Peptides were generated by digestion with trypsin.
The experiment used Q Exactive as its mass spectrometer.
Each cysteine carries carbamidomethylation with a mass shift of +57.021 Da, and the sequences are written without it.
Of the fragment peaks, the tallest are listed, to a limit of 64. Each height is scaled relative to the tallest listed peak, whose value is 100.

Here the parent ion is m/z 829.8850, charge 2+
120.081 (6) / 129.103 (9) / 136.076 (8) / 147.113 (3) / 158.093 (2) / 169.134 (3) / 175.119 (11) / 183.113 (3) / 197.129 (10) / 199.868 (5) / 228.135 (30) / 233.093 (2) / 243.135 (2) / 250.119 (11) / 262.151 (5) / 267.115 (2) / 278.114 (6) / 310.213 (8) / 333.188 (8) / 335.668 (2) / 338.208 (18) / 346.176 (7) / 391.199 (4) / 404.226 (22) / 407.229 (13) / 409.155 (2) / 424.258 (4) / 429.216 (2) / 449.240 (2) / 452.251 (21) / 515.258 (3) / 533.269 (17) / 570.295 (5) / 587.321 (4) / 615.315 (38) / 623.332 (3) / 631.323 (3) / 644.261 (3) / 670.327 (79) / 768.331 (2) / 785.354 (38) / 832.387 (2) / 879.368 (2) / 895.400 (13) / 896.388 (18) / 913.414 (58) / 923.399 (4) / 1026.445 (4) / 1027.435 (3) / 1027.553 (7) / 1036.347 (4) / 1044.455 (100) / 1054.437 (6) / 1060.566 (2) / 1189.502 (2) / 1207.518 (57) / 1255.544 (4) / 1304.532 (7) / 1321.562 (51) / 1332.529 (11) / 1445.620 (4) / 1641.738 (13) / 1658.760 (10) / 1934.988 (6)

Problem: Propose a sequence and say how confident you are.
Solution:
- [Gln->pyro-Glu]-QIINYMQDHEAASR (99%)

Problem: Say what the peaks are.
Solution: 136.076 is Y immonium; 158.093 is y1-NH3; 175.119 is y1; 197.129 is a2; 228.135 is int. IN; 250.119 is int. NY-CO; 262.151 is y2; 278.114 is int. NY; 310.213 is a3; 333.188 is y3; 338.208 is b3; 391.199 is int. INY; 404.226 is y4; 409.155 is int. NYM; 424.258 is a4; 452.251 is b4; 515.258 is y5-H2O; 533.269 is y5; 587.321 is a5; 615.315 is b5; 670.327 is y6; 768.331 is y7-NH3; 785.354 is y7; 895.400 is y8-H2O; 896.388 is y8-NH3; 913.414 is y8; 1026.445 is y9-H2O; 1027.435 is y9-NH3; 1044.455 is y9; 1189.502 is y10-H2O; 1207.518 is y10; 1255.544 is b10; 1304.532 is y11-NH3; 1321.562 is y11; 1658.760 is p

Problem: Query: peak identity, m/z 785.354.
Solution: The peak at m/z 785.354 is assigned to y7, which represents the last 7 residues (DHEAASR), charge 1+.

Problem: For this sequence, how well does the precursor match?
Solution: Calculated m/z: 829.8832; error: +2.2 ppm.

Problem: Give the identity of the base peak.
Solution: The ion y9 accounts for m/z 1044.455: the last 9 residues (MQDHEAASR), charge 1+.